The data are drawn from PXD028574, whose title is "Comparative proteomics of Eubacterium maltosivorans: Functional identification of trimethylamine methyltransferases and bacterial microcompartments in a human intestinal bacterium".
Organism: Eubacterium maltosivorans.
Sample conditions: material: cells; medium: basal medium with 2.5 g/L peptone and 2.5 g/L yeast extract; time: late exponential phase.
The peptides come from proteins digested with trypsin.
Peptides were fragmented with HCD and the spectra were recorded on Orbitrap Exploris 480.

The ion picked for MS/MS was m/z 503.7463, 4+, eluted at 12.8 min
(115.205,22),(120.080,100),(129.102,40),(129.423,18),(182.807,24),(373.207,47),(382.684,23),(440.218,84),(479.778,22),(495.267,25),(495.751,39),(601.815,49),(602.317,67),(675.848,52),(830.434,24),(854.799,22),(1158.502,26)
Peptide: NM(ox)SVNTFDEVTKKEPEK
Probability: 0.60
Marked peaks: 120.08 -> F immonium, 602.32 -> y10++ iso1, 601.82 -> y10++, 373.21 -> y3, 129.10 -> y1-H2O, 479.78 -> y8++